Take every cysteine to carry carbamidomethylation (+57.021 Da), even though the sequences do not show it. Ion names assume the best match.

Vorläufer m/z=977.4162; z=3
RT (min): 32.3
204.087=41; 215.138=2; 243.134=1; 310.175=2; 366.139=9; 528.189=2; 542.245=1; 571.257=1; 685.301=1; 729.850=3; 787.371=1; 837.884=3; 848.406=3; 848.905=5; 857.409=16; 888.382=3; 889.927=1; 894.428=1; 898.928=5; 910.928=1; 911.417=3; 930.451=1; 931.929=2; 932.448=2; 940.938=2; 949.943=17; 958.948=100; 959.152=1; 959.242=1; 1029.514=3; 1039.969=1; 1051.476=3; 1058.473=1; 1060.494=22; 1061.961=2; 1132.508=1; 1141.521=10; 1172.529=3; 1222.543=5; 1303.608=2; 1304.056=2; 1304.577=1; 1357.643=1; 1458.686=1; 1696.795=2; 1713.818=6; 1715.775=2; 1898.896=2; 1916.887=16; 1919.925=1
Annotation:
HexNAc 204.09
a2 215.14
b2 243.13
y2 310.18
HexHexNAc 366.14
Hex2HexNAc 528.19
b5-H2O 542.25
y4 571.26
y5 685.30
Y0 2+ 857.41
b9 930.45
Y1 2+ 958.95
b10 1029.51
Y2 2+ 1060.49
Y3 2+ 1141.52
Y4 2+ 1222.54
b12 1303.61
Y0 1713.82
Y1 1916.89
Putative peptide: ELTDTGKNAVN[+1216.4229]CTYK
How sure: 0.90
Mods: an N-glycan of composition HexNAc2Hex5 on N11 | Molecular formula: C117H192N22O62S | Error: -0.0 ppm | Matched intensity: 76% | Cleavages seen: 6 of 14 | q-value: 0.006 | Measured neutral mass: 2929.227 Da | Order taken from the database: E1-L2, T3-A9, Y14-K15

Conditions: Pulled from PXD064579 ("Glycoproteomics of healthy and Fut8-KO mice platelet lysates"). The sample was prepared from Mus musculus. Sample conditions: material: platelet lysate; extract: HILIC glycopeptide enrichment of tryptic peptides. Digested with trypsin. Mass spectrometer: Orbitrap Exploris 480. Fragmentation method: HCD.